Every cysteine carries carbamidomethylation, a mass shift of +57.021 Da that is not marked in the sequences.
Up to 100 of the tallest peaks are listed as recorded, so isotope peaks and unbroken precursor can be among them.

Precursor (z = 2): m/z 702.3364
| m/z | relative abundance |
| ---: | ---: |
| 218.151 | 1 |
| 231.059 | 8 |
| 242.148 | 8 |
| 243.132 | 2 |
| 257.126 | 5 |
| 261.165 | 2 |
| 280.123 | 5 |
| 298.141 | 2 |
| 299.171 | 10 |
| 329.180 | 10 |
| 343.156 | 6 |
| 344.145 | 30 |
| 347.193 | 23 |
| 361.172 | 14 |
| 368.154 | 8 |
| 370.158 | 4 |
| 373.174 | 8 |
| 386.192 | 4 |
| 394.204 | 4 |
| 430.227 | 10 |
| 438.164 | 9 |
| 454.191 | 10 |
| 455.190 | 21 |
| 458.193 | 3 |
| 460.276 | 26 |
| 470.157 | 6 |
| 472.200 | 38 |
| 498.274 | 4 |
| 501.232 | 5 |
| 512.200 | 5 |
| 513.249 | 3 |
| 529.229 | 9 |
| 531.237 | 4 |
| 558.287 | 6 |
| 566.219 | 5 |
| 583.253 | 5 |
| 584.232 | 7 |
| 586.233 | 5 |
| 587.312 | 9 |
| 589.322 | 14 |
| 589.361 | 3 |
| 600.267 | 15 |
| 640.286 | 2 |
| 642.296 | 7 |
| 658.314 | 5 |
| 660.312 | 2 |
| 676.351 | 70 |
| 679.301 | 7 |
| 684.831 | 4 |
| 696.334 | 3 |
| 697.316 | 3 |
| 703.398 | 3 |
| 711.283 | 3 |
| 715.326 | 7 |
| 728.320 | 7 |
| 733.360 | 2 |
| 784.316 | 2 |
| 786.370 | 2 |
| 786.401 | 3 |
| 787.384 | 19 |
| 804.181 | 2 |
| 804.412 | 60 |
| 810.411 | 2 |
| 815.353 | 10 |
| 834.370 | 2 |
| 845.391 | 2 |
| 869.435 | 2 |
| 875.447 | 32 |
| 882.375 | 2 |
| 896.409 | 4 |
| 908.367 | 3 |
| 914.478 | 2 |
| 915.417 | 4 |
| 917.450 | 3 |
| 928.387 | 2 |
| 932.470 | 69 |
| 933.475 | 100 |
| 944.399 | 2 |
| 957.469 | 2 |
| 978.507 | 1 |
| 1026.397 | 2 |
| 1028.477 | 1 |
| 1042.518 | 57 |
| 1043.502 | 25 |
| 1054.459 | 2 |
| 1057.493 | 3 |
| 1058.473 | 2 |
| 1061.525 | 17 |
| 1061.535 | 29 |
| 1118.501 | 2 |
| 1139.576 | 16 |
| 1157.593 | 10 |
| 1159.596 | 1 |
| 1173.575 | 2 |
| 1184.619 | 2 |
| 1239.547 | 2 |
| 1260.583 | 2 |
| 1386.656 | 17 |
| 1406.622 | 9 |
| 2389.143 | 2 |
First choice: DDLQGAQSEIEAK
Match confidence: 99%
Modified residues: none; Calculated mass: 1402.6576 Da; Intensity explained: 57%; Source protein: Sarcolemmal membrane-associated protein (SLMAP, Q14BN4); Position in protein: 484-496; Observed mass: 1402.658 Da; Residues the ladder does not order: A12-K13
Marked peaks:
218.151	y(2)
231.059	b(2)
242.148	internal LQ
243.132	internal EI
257.126	internal QGA
299.171	internal LQG
329.180	y(3)-H2O
344.145	b(3)
347.193	y(3)
454.191	b(4)-H2O
460.276	y(4)
472.200	b(4)
501.232	a(5)
512.200	b(5)-NH3
529.229	b(5)
587.312	y(11)++
589.322	y(5)
600.267	b(6)
676.351	y(6)
711.283	b(7)-NH3
728.320	b(7)
786.401	y(7)-H2O
787.384	y(7)-NH3
804.412	y(7)
815.353	b(8)
875.447	y(8)
932.470	y(9)
944.399	b(9)
1042.518	y(10)-H2O
1043.502	y(10)-NH3
1057.493	b(10)
1239.547	b(12)-H2O

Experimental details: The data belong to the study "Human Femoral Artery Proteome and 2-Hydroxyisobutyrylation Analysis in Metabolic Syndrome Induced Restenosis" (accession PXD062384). The sample under study is from Homo sapiens. The digest was prepared with trypsin. Measured on timsTOF Pro. The peak lists were processed by MaxQuant, which moves fragments of known charge to their 1+ m/z.